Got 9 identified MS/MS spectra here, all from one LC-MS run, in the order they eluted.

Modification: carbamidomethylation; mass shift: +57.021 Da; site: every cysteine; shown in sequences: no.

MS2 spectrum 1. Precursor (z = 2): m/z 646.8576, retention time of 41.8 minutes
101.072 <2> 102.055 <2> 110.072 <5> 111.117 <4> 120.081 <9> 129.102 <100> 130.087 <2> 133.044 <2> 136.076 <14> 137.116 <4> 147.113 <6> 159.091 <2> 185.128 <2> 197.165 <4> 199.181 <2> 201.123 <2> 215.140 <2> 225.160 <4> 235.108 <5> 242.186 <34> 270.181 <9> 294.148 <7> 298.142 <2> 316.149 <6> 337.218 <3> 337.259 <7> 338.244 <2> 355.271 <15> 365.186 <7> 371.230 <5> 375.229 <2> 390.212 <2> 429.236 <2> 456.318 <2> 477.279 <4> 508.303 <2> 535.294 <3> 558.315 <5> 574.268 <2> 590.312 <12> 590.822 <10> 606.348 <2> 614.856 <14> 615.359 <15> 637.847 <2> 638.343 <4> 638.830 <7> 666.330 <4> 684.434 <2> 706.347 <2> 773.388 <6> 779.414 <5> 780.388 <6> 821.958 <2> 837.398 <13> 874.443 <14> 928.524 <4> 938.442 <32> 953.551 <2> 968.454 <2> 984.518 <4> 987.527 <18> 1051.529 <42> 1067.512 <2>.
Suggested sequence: LKITGNMGLAM[Oxidation]K
Assignment confidence: 99%
Marked peaks: 129.102 = y1-H2O; 130.087 = y1-NH3; 147.113 = y1; 185.128 = int. LA; 215.140 = int. IT; 225.160 = b2-NH3; 242.186 = b2; 294.148 = y2; 337.259 = b3-H2O; 338.244 = b3-NH3; 355.271 = b3; 365.186 = y3; 456.318 = b4; 535.294 = y5; 558.315 = y11-CH4SO²⁺; 590.312 = y11²⁺; 614.856 = precursor-CH4SO²⁺; 615.359 = precursor-CH4SO²⁺ iso1; 637.847 = precursor-H2O²⁺; 638.343 = precursor-NH3²⁺; 666.330 = y6; 837.398 = y8; 874.443 = y9-CH4SO; 928.524 = b9; 938.442 = y9; 987.527 = y10-CH4SO; 1051.529 = y10

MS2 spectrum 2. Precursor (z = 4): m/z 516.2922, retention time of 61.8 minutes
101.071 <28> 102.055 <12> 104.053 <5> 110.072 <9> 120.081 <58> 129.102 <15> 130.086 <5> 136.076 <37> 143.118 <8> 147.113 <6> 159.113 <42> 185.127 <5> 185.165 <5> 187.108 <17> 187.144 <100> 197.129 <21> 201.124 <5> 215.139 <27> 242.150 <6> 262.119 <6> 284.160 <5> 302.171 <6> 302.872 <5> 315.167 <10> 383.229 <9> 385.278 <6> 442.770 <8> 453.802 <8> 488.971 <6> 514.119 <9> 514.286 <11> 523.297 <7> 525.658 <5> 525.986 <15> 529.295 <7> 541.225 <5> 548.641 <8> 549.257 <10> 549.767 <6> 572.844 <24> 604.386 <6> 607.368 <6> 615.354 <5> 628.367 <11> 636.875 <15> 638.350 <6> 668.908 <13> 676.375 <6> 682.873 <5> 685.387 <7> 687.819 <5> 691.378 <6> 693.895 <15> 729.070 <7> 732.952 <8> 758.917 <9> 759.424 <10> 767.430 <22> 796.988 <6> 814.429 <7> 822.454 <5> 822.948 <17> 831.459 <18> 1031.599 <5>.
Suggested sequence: TISVQFNQLFLRPNKEK
Assignment confidence: 99%
Marked peaks: 101.071 = imm(Q); 102.055 = imm(E); 120.081 = imm(F); 129.102 = y1-H2O; 130.086 = y1-NH3; 147.113 = y1; 159.113 = int. SV-CO; 187.108 = int. SV; 187.144 = a2; 197.129 = b2-H2O; 201.124 = int. IS; 215.139 = b2; 242.150 = int. QL; 262.119 = int. FN; 284.160 = b3-H2O; 302.171 = b3; 315.167 = int. SVQ; 383.229 = b4-H2O; 442.770 = y7²⁺; 529.295 = b5; 572.844 = y9²⁺; 628.367 = y10-NH3²⁺; 636.875 = y10²⁺; 685.387 = y11-NH3²⁺; 693.895 = y11²⁺; 758.917 = y12-NH3²⁺; 759.424 = y12-NH3²⁺ iso1; 767.430 = y12²⁺; 822.454 = y13-H2O²⁺; 822.948 = y13-NH3²⁺; 831.459 = y13²⁺; 1031.599 = y8

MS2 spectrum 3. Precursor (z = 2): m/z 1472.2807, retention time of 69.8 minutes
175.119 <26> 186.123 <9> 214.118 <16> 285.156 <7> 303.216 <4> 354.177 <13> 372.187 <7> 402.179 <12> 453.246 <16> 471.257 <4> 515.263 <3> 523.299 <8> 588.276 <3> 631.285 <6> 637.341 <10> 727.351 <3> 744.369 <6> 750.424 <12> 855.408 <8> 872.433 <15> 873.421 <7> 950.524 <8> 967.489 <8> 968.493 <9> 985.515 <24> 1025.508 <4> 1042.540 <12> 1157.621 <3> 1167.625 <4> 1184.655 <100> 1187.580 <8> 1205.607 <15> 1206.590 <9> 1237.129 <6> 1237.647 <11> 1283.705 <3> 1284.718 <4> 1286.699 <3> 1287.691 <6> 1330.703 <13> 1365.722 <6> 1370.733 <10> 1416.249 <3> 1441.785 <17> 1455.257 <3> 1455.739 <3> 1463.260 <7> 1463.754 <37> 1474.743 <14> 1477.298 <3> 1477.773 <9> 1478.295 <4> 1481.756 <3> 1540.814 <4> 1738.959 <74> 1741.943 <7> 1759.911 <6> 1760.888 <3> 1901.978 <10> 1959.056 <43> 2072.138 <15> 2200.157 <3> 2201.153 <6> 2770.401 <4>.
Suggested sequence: NVASVCLQIGYPTVASVPHSIINGYKR
Assignment confidence: 99%
Marked peaks: 175.119 = y1; 186.123 = a2; 214.118 = b2; 285.156 = b3; 303.216 = y2; 354.177 = b4-H2O; 372.187 = b4; 402.179 = int. CLQ; 453.246 = b5-H2O; 471.257 = b5; 515.263 = int. CLQI; 523.299 = y4; 631.285 = b6; 637.341 = y5; 727.351 = b7-NH3; 744.369 = b7; 750.424 = y6; 855.408 = b8-NH3; 872.433 = b8; 950.524 = y8; 967.489 = b9-H2O; 968.493 = b9-NH3; 985.515 = b9; 1025.508 = b10-NH3; 1042.540 = b10; 1167.625 = y10-NH3; 1184.655 = y10; 1187.580 = b11-H2O; 1205.607 = b11; 1283.705 = y11; 1284.718 = y11 iso1; 1286.699 = y23²⁺; 1365.722 = y25²⁺; 1370.733 = y12; 1441.785 = y13; 1463.260 = precursor-H2O²⁺; 1463.754 = precursor-NH3²⁺; 1738.959 = y16; 1759.911 = b17; 1959.056 = y18; 2072.138 = y19; 2200.157 = y20; 2201.153 = y20 iso1

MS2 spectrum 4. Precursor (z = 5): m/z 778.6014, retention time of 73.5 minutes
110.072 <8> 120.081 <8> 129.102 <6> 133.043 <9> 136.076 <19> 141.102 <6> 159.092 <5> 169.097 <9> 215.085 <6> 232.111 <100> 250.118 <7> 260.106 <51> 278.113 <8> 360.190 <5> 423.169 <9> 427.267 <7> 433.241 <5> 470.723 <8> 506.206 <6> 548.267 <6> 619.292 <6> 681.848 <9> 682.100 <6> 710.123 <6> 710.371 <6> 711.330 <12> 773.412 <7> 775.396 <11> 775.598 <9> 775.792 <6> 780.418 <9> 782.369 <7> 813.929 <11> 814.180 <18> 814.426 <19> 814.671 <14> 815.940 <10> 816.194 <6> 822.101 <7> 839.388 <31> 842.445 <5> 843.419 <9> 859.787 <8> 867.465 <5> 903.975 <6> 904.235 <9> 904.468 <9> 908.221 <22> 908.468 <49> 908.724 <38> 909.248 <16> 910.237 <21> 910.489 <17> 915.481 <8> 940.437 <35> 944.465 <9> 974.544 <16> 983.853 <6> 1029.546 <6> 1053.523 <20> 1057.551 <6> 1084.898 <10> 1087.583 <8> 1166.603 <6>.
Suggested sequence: CVYTIPAHQNLVTGVKFEPIHGNFLLTGAYDNTAK
Assignment confidence: 90%
Marked peaks: 110.072 = imm(H); 120.081 = imm(F); 129.102 = y1-H2O; 133.043 = a1; 136.076 = imm(Y); 141.102 = int. PA-CO; 169.097 = int. PA; 232.111 = a2; 260.106 = b2; 423.169 = b3; 433.241 = y4; 470.723 = y9²⁺; 506.206 = b4-H2O; 548.267 = y5; 619.292 = b5-H2O; 711.330 = y6; 782.369 = y7; 839.388 = y8; 908.468 = b24³⁺; 940.437 = y9; 983.853 = b26³⁺; 1053.523 = y10; 1084.898 = y30³⁺; 1166.603 = y11

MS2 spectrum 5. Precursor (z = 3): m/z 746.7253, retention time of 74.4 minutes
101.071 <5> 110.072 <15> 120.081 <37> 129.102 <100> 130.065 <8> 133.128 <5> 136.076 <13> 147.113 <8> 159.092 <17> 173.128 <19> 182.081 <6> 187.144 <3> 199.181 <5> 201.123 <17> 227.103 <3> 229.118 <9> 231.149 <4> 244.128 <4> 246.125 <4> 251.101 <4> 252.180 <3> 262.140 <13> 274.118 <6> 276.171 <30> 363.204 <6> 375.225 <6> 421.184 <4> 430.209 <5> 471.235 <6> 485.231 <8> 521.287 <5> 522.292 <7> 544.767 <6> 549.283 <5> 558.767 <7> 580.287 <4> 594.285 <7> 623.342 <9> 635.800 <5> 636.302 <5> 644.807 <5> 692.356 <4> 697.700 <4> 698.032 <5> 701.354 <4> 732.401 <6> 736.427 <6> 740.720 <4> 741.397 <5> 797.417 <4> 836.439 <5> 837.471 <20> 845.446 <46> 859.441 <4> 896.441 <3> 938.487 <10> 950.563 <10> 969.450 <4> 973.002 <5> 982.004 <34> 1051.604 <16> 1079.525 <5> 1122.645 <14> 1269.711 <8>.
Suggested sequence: FKSWPEGHFATITLTFIDK
Assignment confidence: 99%
Marked peaks: 110.072 = imm(H); 120.081 = imm(F); 129.102 = y1-H2O; 147.113 = y1; 159.092 = imm(W); 201.123 = int. ID-CO; 227.103 = int. PE; 229.118 = int. ID; 244.128 = y2-H2O; 246.125 = int. SW-CO; 262.140 = y2; 274.118 = int. SW; 276.171 = b2; 363.204 = b3; 375.225 = y3; 421.184 = int. PEGH; 485.231 = b8²⁺; 521.287 = a4; 522.292 = y4; 549.283 = b4; 558.767 = b9²⁺; 594.285 = b10²⁺; 623.342 = y5; 635.800 = b11-H2O²⁺; 636.302 = b11-NH3²⁺; 644.807 = b11²⁺; 692.356 = b12-H2O²⁺; 697.700 = y18³⁺; 698.032 = y18³⁺ iso1; 701.354 = b12²⁺; 732.401 = y13²⁺; 736.427 = y6; 740.720 = precursor-H2O³⁺; 836.439 = y15-H2O²⁺; 837.471 = y7; 845.446 = y15²⁺; 938.487 = y16²⁺; 950.563 = y8; 969.450 = b8; 973.002 = y17-H2O²⁺; 982.004 = y17²⁺; 1051.604 = y9; 1122.645 = y10; 1269.711 = y11

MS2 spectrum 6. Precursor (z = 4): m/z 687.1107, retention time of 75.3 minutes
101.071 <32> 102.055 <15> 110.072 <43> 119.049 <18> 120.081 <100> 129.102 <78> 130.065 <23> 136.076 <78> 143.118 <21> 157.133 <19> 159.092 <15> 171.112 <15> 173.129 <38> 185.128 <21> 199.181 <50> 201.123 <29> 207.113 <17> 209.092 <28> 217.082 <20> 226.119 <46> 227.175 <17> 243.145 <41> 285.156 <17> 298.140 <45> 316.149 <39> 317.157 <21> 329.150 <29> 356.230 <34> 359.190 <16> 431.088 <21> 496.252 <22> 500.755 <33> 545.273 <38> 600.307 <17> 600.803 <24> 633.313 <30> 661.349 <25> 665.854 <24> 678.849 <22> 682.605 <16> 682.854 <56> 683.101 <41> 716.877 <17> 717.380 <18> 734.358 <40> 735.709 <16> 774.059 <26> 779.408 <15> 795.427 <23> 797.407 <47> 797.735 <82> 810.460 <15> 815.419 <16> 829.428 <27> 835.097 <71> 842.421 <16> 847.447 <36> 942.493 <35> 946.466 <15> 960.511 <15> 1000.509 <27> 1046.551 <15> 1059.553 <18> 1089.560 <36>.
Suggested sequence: NKIADLCHTFIKDGATILTHAYSR
Assignment confidence: 90%
Marked peaks: 110.072 = imm(H); 120.081 = imm(F); 136.076 = imm(Y); 226.119 = b2-NH3; 243.145 = b2; 317.157 = y5²⁺; 356.230 = b3; 496.252 = y4; 600.803 = b10²⁺; 633.313 = y5; 682.605 = precursor-H2O⁴⁺; 682.854 = precursor-NH3⁴⁺; 683.101 = precursor-NH3⁴⁺ iso1; 716.877 = y13²⁺; 717.380 = y13²⁺ iso1; 734.358 = y6; 797.407 = y21³⁺; 797.735 = y21³⁺ iso1; 815.419 = b7; 829.428 = y7-H2O; 835.097 = y22³⁺; 847.447 = y7; 960.511 = y8

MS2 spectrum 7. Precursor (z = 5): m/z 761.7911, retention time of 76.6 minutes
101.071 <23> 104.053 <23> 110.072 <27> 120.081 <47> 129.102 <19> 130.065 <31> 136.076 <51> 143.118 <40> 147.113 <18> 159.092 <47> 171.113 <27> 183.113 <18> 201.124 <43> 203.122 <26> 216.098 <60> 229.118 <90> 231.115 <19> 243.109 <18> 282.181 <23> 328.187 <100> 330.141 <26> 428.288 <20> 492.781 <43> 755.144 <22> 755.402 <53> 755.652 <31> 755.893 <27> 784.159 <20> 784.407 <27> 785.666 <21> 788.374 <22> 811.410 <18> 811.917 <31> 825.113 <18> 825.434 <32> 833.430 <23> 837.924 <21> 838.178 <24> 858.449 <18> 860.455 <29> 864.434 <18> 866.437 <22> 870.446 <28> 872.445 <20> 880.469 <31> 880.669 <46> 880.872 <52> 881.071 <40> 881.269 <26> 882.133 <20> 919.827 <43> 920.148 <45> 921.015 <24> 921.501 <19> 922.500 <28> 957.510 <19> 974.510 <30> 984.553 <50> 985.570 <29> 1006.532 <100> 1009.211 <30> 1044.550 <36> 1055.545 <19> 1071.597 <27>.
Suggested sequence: LDVMSQNPYNAVIHLGHSNGTVSLWSPAMKEPLAK
Assignment confidence: 90%
Marked peaks: 101.071 = imm(Q); 104.053 = imm(M); 110.072 = imm(H); 129.102 = y1-H2O; 136.076 = imm(Y); 147.113 = y1; 159.092 = imm(W); 201.124 = a2; 229.118 = b2; 282.181 = int. PLA; 328.187 = b3; 330.141 = int. SQN; 428.288 = y4; 492.781 = y9²⁺; 788.374 = b7; 825.113 = y23³⁺; 919.827 = y26³⁺; 984.553 = y9; 1006.532 = y28³⁺; 1044.550 = y29³⁺; 1055.545 = y20²⁺; 1071.597 = y10

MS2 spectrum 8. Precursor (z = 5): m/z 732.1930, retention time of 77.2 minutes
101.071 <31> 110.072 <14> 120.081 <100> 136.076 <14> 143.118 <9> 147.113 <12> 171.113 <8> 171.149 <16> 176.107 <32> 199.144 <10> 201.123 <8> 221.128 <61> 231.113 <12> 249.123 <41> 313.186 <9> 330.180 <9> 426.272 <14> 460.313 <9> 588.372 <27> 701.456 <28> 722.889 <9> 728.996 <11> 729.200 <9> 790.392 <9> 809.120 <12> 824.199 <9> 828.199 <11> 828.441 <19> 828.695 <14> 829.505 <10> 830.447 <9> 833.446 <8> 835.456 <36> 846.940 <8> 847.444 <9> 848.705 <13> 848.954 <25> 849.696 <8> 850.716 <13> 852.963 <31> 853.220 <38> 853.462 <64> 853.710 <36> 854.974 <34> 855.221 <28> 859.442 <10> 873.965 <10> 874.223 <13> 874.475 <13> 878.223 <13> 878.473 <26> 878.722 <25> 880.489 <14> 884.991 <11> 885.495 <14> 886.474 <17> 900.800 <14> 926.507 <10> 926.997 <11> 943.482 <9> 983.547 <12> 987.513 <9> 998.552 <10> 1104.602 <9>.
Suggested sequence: FTVSLNHKLDSHAELLDATQHTLQQQIQTLVK
Assignment confidence: 90%
Marked peaks: 101.071 = imm(Q); 110.072 = imm(H); 120.081 = imm(F); 147.113 = y1; 221.128 = a2; 231.113 = b2-H2O; 249.123 = b2; 330.180 = b3-H2O; 460.313 = y4; 588.372 = y5; 701.456 = y6; 790.392 = b14²⁺; 846.940 = b15²⁺; 847.444 = b15²⁺ iso1; 900.800 = b24³⁺; 926.507 = y16²⁺; 943.482 = b25³⁺; 987.513 = b18-H2O²⁺

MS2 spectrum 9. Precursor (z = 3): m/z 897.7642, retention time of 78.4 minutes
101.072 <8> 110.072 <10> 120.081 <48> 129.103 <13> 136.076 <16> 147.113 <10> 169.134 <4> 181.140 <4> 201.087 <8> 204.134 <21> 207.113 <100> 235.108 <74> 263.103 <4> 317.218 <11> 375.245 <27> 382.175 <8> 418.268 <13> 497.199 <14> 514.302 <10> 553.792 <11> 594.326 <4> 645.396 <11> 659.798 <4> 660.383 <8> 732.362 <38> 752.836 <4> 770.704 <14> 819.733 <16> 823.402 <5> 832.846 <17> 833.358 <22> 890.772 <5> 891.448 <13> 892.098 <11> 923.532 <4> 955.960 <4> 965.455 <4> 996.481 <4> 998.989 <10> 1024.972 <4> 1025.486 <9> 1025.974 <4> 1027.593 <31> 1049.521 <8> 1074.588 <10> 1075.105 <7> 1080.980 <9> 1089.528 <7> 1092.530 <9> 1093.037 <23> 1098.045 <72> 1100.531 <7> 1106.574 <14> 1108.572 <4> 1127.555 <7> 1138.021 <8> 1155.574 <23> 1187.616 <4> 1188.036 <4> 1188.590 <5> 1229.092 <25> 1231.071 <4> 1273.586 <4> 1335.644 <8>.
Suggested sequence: SFFDPTSQHRDWCPWVNITLGK
Assignment confidence: 99%
Marked peaks: 101.072 = imm(Q); 110.072 = imm(H); 120.081 = imm(F); 129.103 = y1-H2O; 147.113 = y1; 204.134 = y2; 207.113 = a2; 235.108 = b2; 263.103 = int. FD; 317.218 = y3; 382.175 = b3; 418.268 = y4; 497.199 = b4; 514.302 = y9²⁺; 594.326 = y10²⁺; 645.396 = y6; 659.798 = b11²⁺; 752.836 = b12²⁺; 770.704 = y19³⁺; 819.733 = y20³⁺; 832.846 = b13²⁺; 891.448 = y14²⁺; 892.098 = precursor-NH3³⁺; 998.989 = y16²⁺; 1027.593 = y9; 1049.521 = y17²⁺; 1080.980 = b17²⁺; 1089.528 = y18-NH3²⁺; 1098.045 = y18²⁺; 1155.574 = y19²⁺; 1187.616 = y10; 1188.036 = b19²⁺; 1229.092 = y20²⁺

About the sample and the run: The sample was sourced from Homo sapiens. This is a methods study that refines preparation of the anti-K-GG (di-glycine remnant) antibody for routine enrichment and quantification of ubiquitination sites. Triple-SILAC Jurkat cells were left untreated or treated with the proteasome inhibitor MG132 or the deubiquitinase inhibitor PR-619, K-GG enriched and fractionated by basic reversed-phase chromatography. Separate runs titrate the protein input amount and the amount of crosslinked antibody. Conditions of this sample: strain: Jurkat; extract: K-GG peptide immunoprecipitation; method: SILAC triple labelling (light/medium/heavy), basic reversed-phase fractionation; fraction: basic reversed-phase fraction 1. Enzymatic digestion was performed using trypsin. The experiment used HCD for fragmentation.